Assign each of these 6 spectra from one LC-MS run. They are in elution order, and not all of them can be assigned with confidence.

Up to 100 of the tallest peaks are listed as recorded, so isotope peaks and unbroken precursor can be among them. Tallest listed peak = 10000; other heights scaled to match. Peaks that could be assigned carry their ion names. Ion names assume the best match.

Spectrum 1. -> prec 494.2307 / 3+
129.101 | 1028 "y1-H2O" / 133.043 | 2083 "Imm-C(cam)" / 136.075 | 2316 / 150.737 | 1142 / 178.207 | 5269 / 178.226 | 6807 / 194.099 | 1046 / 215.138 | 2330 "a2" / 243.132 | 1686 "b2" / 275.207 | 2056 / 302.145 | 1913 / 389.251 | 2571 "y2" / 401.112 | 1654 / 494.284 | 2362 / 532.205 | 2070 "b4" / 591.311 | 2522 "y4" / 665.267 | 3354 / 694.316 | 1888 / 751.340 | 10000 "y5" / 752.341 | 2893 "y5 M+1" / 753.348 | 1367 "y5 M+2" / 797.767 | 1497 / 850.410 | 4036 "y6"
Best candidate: IEEC(+57.02)VVC(+57.02)SDK(+114.04)K - almost certain, 98%
Modified residues: carbamidomethylation on C4, carbamidomethylation on C7 and a diglycine remnant of ubiquitin on K10 | Formula: C59H101N17O23S2 | Precursor error: +0.3 ppm | Bonds covered: 6 of 10 | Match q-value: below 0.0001 | Residues the ladder does not order: I1-E2, E3-C4, S8-D9, K10-K11

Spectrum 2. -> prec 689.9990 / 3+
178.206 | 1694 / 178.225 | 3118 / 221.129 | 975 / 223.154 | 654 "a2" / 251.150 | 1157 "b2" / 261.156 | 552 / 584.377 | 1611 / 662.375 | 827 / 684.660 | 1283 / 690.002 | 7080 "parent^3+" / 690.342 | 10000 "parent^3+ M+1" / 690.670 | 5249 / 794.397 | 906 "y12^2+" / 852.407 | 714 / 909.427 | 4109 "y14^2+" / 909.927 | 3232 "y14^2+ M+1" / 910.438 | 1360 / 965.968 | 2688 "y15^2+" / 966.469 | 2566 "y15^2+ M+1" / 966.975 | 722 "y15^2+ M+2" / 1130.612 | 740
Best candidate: HLDDDEDRK(+114.04)NPAYIPR - about even, 60%

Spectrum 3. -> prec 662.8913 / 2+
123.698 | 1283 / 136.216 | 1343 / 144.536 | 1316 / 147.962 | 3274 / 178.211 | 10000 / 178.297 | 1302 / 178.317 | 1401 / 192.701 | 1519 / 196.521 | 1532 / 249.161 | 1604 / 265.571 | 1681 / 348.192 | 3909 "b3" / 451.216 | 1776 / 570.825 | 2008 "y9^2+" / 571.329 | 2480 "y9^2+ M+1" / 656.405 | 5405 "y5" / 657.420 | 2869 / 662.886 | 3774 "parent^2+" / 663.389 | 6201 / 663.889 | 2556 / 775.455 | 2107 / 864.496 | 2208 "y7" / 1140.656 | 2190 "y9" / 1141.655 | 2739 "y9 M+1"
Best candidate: LAYIAHPK(+114.04)LGK - about even, 55%; alternatively LAYIAHPKLGK(+114.04) - less likely, 35%

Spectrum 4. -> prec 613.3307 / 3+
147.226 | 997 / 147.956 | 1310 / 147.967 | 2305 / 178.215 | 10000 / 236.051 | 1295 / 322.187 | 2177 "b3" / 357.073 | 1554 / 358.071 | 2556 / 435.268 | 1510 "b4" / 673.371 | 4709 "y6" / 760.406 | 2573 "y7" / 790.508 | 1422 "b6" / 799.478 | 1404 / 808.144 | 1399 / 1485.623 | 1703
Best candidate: ALHLLK(+114.04)AGC(+57.02)SPAVQMK - highly likely, 90%
Modified residues: a diglycine remnant of ubiquitin on K6 and carbamidomethylation on C9 | Formula: C79H136N24O22S2 | Precursor error: +0.0 ppm | Bonds covered: 5 of 15 | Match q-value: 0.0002 | Residues the ladder does not order: A1-H3, L5-K6, A7-C9, P11-K16

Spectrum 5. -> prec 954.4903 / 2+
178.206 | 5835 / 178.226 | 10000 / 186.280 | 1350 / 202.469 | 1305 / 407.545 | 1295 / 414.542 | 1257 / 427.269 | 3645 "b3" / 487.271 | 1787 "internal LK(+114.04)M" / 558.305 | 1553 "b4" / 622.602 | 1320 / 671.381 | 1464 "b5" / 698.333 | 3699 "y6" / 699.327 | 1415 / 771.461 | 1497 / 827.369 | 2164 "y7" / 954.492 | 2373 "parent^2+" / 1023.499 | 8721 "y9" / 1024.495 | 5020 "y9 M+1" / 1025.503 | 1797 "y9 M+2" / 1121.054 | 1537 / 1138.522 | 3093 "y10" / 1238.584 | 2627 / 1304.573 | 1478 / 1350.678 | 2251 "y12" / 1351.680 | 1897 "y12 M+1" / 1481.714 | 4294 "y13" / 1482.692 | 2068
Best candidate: ALK(+114.04)MIVDPVEPHGEMK - highly likely, 90%
Modified residues: a diglycine remnant of ubiquitin on K3 | Formula: C83H138N22O25S2 | Precursor error: +0.8 ppm | Bonds covered: 7 of 15 | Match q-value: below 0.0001 | Residues the ladder does not order: A1-K3, P8-V9, P11-K16

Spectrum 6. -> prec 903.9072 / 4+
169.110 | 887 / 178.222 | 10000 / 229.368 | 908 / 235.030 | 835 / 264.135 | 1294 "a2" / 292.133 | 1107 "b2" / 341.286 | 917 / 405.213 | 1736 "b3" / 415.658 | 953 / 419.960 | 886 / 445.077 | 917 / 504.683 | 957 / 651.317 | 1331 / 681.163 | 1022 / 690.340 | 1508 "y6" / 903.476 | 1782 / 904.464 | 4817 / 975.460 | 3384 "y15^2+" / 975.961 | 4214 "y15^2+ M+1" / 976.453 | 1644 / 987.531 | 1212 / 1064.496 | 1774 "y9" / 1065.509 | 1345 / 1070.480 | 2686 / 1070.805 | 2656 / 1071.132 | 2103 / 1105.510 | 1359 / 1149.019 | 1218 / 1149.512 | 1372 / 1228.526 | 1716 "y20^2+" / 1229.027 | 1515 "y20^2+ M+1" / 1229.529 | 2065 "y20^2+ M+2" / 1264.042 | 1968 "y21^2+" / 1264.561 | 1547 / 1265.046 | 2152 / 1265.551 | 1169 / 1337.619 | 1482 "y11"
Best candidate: QYLPGNEQGVAC(+57.02)SGSDPSWK(+114.04)C(+57.02)IC(+57.02)TLSGFHSR - highly likely, 90%
Modified residues: carbamidomethylation on C12, a diglycine remnant of ubiquitin on K20, carbamidomethylation on C21 and carbamidomethylation on C23 | Formula: C152H230N46O51S3 | Precursor error: +0.5 ppm | Bonds covered: 8 of 30 | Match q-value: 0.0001 | Residues the ladder does not order: Q1-Y2, P4-V10, C12-D16, P17-K20, C21-I22, C23-L25, S26-R31

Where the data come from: The sample comes from Homo sapiens. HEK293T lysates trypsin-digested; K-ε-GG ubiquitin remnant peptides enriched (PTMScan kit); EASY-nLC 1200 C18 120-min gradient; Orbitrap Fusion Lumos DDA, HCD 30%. Sample details: strain: HEK293T; material: cells; extract: K-ε-GG ubiquitin remnant peptide enrichment. Cleaved with trypsin. MS instrument: Orbitrap Fusion Lumos | fragmentation: HCD.